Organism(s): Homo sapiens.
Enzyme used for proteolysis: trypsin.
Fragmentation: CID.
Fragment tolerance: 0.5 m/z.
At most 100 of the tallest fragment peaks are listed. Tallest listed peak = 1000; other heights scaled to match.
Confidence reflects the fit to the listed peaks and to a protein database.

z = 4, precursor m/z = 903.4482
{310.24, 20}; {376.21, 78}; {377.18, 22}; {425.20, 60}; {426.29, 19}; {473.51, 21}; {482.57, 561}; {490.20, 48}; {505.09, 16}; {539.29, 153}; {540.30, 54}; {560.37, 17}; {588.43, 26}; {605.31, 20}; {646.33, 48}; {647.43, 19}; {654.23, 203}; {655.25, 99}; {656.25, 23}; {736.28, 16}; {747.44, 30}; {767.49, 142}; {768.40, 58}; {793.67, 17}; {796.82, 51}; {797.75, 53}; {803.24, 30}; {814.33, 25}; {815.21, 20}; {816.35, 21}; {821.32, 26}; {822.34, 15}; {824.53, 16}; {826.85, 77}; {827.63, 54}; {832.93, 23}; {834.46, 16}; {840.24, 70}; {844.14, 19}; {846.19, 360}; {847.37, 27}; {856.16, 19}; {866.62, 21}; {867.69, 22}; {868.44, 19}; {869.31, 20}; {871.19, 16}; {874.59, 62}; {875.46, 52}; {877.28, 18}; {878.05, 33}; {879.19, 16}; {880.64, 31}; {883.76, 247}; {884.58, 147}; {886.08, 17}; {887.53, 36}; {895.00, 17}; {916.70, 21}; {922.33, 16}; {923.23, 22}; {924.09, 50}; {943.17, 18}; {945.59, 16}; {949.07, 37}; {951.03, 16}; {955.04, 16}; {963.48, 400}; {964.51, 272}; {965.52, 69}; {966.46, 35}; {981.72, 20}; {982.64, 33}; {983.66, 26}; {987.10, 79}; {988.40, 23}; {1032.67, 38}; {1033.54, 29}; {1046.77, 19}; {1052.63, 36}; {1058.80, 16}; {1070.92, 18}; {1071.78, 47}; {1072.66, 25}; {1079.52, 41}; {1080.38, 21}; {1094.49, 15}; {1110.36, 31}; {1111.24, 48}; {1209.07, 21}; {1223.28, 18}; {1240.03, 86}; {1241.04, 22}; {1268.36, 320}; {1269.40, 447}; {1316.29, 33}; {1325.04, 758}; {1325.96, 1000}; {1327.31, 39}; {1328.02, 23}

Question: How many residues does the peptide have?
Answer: Residue count: 27.

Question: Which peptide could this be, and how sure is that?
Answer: (tmt)-EFTDLMIEMEDQTNDVHEAGIPVLDYK(tmt)
Estimated confidence: 0.99

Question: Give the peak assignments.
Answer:
ion	m/z
y1	376.21
y2	539.29
y3	654.23
y4	767.49
y6	963.48
y6 2+	482.57
b7	1079.52
b19 2+	1240.03
b20 2+	1268.36
b21 2+	1325.04
y1 iso1	377.18
y2 iso1	540.30
y3 iso1	655.25
y4 iso1	768.40
y6 iso1	964.51
b7 iso1	1080.38

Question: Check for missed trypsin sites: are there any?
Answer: None were missed.

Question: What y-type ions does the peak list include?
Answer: y1, y2, y3, y4 and y6.

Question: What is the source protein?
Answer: Plexin-B2 (PLXNB2, O15031), residues 1252 to 1278.